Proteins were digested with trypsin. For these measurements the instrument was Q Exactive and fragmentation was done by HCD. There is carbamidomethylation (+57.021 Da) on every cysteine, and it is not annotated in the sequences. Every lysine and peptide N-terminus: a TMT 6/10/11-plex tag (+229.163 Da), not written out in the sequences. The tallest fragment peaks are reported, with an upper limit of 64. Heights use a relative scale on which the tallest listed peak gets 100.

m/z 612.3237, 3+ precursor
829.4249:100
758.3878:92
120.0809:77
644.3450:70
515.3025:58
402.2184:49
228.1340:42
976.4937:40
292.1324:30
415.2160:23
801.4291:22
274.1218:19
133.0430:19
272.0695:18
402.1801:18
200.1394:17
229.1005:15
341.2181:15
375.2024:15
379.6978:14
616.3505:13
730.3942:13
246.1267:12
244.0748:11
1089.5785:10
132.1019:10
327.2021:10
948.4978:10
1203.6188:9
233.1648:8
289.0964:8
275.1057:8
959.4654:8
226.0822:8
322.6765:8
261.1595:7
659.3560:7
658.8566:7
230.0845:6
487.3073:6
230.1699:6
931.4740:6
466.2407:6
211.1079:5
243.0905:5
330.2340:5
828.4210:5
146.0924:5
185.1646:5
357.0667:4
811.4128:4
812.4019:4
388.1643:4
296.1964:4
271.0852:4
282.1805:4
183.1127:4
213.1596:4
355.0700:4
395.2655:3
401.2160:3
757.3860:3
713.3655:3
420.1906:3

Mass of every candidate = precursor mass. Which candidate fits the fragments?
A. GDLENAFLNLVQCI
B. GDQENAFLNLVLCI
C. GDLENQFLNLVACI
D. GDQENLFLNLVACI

A, sequence GDLENAFLNLVQCI. In terms of matched b and y ions, the counts are 11 for A, 3 for B, 6 for C and 3 for D.

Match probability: 0.99
Peak assignments:
| m/z | ion |
|---|---|
| 132.10 | y1 |
| 292.13 | y2 |
| 420.19 | y3 |
| 402.22 | b2 |
| 515.30 | b3 |
| 644.35 | b4 |
| 758.39 | b5 |
| 829.42 | b6 |
| 976.49 | b7 |
| 1089.58 | b8 |
| 1203.62 | b9 |
| 274.12 | y2-18 |
| 402.18 | y3-18 |
| 811.41 | b6-18 |
| 812.40 | b6-17 |
| 959.47 | b7-17 |
| 487.31 | a3 |
| 616.35 | a4 |
| 730.39 | a5 |
| 801.43 | a6 |
| 948.50 | a7 |
| 185.16 | int. LV-28 |
| 200.14 | int. LN-28 |
| 213.16 | int. LV |
| 228.13 | int. LN |
| 233.16 | int. FL-28 |
| 261.16 | int. FL |
| 289.10 | int. QC |
| 327.20 | int. NLV |
| 341.22 | int. LNL |
| 375.20 | int. FLN |
| 388.16 | int. VQC |
| 120.08 | Imm-F |
| 133.04 | Imm-C(cam) |
| 230.17 | tag ion |